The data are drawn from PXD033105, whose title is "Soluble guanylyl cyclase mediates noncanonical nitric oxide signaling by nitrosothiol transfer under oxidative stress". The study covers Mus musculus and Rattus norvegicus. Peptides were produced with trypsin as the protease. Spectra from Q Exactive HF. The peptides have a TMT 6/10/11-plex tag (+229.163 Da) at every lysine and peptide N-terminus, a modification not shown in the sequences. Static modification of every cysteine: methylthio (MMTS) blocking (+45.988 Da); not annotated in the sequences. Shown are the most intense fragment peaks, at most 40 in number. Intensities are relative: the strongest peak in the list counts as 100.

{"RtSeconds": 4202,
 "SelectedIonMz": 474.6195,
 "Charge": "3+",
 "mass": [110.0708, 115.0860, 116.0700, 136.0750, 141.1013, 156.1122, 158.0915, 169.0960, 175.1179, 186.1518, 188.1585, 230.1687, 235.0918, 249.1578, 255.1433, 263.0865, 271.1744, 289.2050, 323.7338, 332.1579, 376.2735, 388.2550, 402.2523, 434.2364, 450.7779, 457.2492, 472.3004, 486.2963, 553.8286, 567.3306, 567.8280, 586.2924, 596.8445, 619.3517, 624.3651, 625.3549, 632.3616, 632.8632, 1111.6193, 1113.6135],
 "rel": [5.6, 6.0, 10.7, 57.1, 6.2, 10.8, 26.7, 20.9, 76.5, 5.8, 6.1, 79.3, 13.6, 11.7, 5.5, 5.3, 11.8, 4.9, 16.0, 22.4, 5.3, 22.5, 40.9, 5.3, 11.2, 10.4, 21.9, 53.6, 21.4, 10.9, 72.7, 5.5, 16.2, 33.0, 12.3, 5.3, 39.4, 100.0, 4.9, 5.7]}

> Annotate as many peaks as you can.
- y1, 175.1179
- y5, 619.3517
- b3++, 402.2523
- b4++, 450.7779
- b5++, 486.2963
- b6++, 567.8280
- b7++, 624.3651
- y1-NH3, 158.0915
- y2-NH3, 271.1744
- y3-NH3, 434.2364
- a1, 289.2050
- int. PA-CO, 141.1013
- int. PA, 169.0960
- int. PAY, 332.1579
- Y immonium, 136.0750
- whole tag, 230.1687

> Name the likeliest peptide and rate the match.
- SKEPAYIR	99%

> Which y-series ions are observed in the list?
y1 and y5.

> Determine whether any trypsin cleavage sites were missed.
Missed sites: 1, after K2.